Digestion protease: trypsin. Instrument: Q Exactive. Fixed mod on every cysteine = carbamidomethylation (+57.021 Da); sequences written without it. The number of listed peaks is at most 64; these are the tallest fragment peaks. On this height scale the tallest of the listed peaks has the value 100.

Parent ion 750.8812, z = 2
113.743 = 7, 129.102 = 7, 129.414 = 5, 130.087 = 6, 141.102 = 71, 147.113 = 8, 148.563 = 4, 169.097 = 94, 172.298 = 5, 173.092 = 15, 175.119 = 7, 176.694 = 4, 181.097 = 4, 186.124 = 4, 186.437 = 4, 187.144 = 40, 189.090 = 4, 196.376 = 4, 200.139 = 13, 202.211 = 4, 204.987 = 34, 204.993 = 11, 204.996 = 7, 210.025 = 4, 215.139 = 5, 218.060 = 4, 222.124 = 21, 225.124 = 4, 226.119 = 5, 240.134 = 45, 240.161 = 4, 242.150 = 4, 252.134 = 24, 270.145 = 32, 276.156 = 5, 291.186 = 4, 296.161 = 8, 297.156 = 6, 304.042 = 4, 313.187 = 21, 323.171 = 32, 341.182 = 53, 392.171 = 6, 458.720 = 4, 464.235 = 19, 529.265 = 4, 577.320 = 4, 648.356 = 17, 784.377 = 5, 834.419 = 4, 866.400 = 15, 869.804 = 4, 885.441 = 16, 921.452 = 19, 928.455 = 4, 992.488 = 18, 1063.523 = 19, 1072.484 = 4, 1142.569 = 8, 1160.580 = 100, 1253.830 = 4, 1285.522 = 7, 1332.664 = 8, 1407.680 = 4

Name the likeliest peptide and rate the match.
APATPAASADALSTEK [0.99]

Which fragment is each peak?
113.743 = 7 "none", 129.102 = 7 "y1-H2O+", 129.414 = 5 "none", 130.087 = 6 "y1-NH3+", 141.102 = 71 "a2+", 147.113 = 8 "y1+", 148.563 = 4 "none", 169.097 = 94 "b2+", 172.298 = 5 "none", 173.092 = 15 "int. AT", 175.119 = 7 "none", 176.694 = 4 "none", 181.097 = 4 "none", 186.124 = 4 "none", 186.437 = 4 "none", 187.144 = 40 "none", 189.090 = 4 "none", 196.376 = 4 "none", 200.139 = 13 "none", 202.211 = 4 "none", 204.987 = 34 "none", 204.993 = 11 "none", 204.996 = 7 "none", 210.025 = 4 "none", 215.139 = 5 "none", 218.060 = 4 "none", 222.124 = 21 "b3-H2O+", 225.124 = 4 "none", 226.119 = 5 "none", 240.134 = 45 "b3+", 240.161 = 4 "none", 242.150 = 4 "none", 252.134 = 24 "int. PAT-H2O", 270.145 = 32 "int. PAT", 276.156 = 5 "y2+", 291.186 = 4 "none", 296.161 = 8 "none", 297.156 = 6 "none", 304.042 = 4 "none", 313.187 = 21 "a4+", 323.171 = 32 "b4-H2O+", 341.182 = 53 "b4+", 392.171 = 6 "none", 458.720 = 4 "none", 464.235 = 19 "y4+", 529.265 = 4 "none", 577.320 = 4 "y5+", 648.356 = 17 "y6+", 784.377 = 5 "none", 834.419 = 4 "y8+", 866.400 = 15 "none", 869.804 = 4 "none", 885.441 = 16 "none", 921.452 = 19 "y9+", 928.455 = 4 "none", 992.488 = 18 "y10+", 1063.523 = 19 "y11+", 1072.484 = 4 "none", 1142.569 = 8 "y12-H2O+", 1160.580 = 100 "y12+", 1253.830 = 4 "none", 1285.522 = 7 "none", 1332.664 = 8 "y14+", 1407.680 = 4 "none"

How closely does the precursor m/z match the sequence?
The calculated m/z equals 750.8807; accordingly, the error equals +0.7 ppm.

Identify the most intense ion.
The signal at m/z 1160.580 corresponds to y12+, namely the last 12 residues (PAASADALSTEK), charge 1+.

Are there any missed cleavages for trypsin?
Count: 0.

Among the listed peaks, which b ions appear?
b2, b3 and b4.